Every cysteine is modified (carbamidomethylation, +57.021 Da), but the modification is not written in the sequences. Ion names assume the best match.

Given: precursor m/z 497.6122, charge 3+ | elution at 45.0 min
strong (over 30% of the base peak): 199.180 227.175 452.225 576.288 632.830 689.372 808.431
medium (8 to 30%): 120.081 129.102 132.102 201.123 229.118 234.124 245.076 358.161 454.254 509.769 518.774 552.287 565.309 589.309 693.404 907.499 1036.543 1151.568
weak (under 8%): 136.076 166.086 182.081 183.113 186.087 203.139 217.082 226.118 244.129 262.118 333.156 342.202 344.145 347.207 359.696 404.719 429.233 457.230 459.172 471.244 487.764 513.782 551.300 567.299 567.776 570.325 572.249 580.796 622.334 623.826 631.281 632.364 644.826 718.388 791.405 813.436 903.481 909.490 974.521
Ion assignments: 182.081 y1 +Y | 452.225 y4 +GRG | 565.309 y5 +I | 693.404 y6 +K | 347.207 y6(2+) | 808.431 y7 +D | 404.719 y7(2+) | 907.499 y8 +V | 454.254 y8(2+) | 1036.543 y9 +E | 518.774 y9(2+) | 1151.568 y10 +D | 576.288 y10(2+) | 632.830 y11(2+) +I | 689.372 y12(2+) +L | 227.175 b2 +IL | 791.405 y7-NH3 | 509.769 y9-H2O(2+) | 567.776 y10-NH3(2+) | 623.826 y11-H2O(2+) | 909.490 b8-NH3 | 199.180 a2 | 201.123 int(ID-CO) | 217.082 int(DE-CO) | 229.118 int(ID) | 244.129 int(DK) | 245.076 int(DE) | 342.202 int(LID) | 344.145 int(DEV) | 358.161 int(IDE) | 457.230 int(IDEV) | 459.172 int(DEVD) | 471.244 int(LIDE) | 136.076 imm. Y
Top hit: ILIDEVDKIGRGY
Est. probability: 0.99
Modified residues: none | Theoretical neutral mass: 1489.8140 Da | Mass error: +0.5 ppm | Bond coverage: 10 of 12 | Stretches of unproven order: G10-G12

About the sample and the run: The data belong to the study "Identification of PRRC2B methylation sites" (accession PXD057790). Organism: Homo sapiens. enzyme=chymotrypsin. Instrument: Q Exactive (fragmentation by HCD).